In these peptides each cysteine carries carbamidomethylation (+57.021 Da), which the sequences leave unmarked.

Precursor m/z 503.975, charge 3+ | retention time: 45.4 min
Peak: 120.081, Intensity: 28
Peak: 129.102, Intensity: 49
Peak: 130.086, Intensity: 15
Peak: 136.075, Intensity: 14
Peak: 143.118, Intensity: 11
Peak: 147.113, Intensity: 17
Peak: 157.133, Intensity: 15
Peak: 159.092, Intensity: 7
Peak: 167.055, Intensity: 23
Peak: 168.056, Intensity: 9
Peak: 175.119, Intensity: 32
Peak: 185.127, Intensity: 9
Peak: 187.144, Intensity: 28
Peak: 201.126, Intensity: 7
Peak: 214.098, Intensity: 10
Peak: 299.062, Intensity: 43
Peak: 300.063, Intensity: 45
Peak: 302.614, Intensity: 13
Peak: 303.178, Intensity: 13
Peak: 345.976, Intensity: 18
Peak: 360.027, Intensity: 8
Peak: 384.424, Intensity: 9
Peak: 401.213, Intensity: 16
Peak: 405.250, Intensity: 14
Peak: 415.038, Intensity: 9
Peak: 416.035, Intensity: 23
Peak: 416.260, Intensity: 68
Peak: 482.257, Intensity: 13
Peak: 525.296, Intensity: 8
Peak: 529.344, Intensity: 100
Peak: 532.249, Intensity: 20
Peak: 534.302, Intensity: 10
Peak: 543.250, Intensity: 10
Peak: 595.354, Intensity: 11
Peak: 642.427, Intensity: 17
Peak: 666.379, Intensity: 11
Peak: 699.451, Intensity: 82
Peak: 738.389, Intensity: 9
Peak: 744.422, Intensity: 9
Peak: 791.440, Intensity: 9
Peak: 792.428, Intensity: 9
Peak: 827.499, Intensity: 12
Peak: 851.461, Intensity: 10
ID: QKELLAQGIILQR (99%)
Modified residues: none | Intensity explained: 46% | Bonds covered: 7 of 12 | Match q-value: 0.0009 | Protein match: Eukaryotic translation initiation factor 3 subunit C (NIP1, A0A1L9UYV2) | Location: 571-583 | Observed mass: 1508.903 Da
Peak assignments:
- 175.119: y(1)
- 303.178: y(2)
- 416.260: y(3)
- 529.344: y(4)
- 642.427: y(5)
- 699.451: y(6)
- 827.499: y(7)
- 120.081: b(2)-H2O 2+
- 482.257: b(4)-NH3
- 666.379: b(6)-NH3
- 851.461: b(8)-NH3
- 157.133: int. LA-CO
- 185.127: int. LA

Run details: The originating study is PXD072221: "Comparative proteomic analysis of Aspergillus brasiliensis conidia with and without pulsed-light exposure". The sample originates from Aspergillus brasiliensis CBS 101740. Sample conditions: strain: CBS 101740; material: conidia; treatment: untreated control; dose: 0 J/cm2. Enzyme used for proteolysis: trypsin. The mass spectrometer used for acquisition was Q Exactive HF.